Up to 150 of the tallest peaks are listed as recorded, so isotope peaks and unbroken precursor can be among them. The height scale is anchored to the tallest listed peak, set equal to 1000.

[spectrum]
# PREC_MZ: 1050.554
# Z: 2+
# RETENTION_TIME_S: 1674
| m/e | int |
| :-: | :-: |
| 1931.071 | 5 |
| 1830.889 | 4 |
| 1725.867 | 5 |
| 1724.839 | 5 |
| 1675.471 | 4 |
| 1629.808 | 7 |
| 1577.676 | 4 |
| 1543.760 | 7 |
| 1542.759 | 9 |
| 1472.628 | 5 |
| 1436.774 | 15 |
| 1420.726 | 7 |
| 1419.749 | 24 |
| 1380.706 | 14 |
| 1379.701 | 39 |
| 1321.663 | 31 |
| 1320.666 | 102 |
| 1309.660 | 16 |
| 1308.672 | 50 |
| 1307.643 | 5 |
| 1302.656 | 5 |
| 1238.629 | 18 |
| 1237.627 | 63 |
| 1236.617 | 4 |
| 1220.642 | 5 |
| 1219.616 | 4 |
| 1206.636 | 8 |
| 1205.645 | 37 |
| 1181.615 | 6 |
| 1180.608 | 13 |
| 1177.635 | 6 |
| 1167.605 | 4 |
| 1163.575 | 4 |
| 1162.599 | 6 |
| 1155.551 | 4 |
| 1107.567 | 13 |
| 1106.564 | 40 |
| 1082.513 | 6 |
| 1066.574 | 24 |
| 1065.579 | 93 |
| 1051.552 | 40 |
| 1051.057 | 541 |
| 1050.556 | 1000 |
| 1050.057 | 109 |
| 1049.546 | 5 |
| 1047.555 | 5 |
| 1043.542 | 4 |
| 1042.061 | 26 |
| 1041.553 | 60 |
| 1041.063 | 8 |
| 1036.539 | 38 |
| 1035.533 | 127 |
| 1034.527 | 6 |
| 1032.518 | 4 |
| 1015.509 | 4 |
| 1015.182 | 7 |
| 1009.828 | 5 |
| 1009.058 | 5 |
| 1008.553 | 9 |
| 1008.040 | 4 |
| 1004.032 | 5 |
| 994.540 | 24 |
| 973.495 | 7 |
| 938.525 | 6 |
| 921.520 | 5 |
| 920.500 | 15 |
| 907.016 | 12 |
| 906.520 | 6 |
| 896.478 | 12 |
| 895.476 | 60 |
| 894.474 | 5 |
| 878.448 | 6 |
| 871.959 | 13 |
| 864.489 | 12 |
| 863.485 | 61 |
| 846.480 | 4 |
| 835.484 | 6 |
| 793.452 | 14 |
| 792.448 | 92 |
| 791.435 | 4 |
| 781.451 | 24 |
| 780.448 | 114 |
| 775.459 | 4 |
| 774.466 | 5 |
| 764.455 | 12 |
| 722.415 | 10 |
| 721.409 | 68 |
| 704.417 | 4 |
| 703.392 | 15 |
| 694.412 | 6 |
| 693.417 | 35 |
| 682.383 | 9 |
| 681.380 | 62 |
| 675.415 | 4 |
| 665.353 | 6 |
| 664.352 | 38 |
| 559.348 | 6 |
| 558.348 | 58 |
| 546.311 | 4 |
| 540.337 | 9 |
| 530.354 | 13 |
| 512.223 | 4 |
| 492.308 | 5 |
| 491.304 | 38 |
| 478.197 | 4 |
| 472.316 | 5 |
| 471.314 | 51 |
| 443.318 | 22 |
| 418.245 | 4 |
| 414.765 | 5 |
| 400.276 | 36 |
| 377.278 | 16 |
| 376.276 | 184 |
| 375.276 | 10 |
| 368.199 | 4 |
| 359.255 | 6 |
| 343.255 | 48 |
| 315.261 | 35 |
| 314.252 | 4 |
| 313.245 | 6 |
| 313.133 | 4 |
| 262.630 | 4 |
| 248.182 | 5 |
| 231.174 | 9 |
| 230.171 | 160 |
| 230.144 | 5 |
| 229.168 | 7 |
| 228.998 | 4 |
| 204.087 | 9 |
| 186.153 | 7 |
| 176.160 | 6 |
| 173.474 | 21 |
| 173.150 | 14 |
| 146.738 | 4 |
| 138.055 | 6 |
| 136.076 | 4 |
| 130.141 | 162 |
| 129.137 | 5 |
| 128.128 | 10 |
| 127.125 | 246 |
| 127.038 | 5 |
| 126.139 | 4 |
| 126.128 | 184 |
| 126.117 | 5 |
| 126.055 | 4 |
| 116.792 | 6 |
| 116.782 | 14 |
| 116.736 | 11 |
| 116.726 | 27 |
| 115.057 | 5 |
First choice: (+229.16)-LGASYAAGDAVDVW(+3.99)DK(+229.16)
ID confidence: 90%
Mods: a TMT 6/10/11-plex tag on the N-terminus, oxidation to kynurenine on W14 and a TMT 6/10/11-plex tag on K16
Molecular formula: C88[13C]8H148N20[15N]2O30
Theoretical neutral mass: 2099.0941 Da
Bonds covered: 15 of 15
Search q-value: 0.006
Order taken from the database: none
Assigned peaks:
126.12	reporter ion
126.13	reporter ion
127.13	reporter ion
128.13	reporter ion
129.14	reporter ion
130.14	reporter ion
136.08	imm. Y
230.17	cleaved tag
231.17	cleaved tag M+1
315.26	a1+
343.26	b1+
359.26	y1-NH3+
376.28	y1+
377.28	y1+ M+1
400.28	b2+
443.32	a3+
471.31	b3+
472.32	b3+ M+1
491.30	y2+
492.31	y2+ M+1
530.35	a4+
540.34	b4-H2O+
558.35	b4+
559.35	b4+ M+1
664.35	y3-NH3+
665.35	y3-NH3+ M+1
681.38	y3+
682.38	y3+ M+1
693.42	a5+
703.39	b5-H2O+
721.41	b5+
722.42	b5+ M+1
764.46	a6+
780.45	y4+
781.45	y4+ M+1
792.45	b6+
793.45	b6+ M+1
835.48	a7+
863.49	b7+
864.49	b7+ M+1
878.45	y5-NH3+
895.48	y5+
896.48	y5+ M+1
920.50	b8+
994.54	y6+
1035.53	b9+
1036.54	b9+ M+1
1041.55	precursor-H2O++
1042.06	precursor-H2O++ M+1
1050.56	precursor++
1051.06	precursor++ M+1
1051.55	precursor++ M+2
1065.58	y7+
1066.57	y7+ M+1
1106.56	b10+
1107.57	b10+ M+1
1162.60	y8-H2O+
1163.58	y8-NH3+
1180.61	y8+
1181.62	y8+ M+1
1205.65	b11+
1219.62	y9-H2O+
1237.63	y9+
1238.63	y9+ M+1
1302.66	b12-H2O+
1308.67	y10+
1320.67	b12+
1321.66	b12+ M+1
1379.70	y11+
1380.71	y11+ M+1
1419.75	b13+
1542.76	y12+
1543.76	y12+ M+1
1629.81	y13+
1724.84	b15+

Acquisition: Sample organism: Chlamydomonas reinhardtii. Sample conditions: material: extracellular vesicles from culture medium. Proteins were cut into peptides with trypsin. Measured on Orbitrap Fusion (HCD).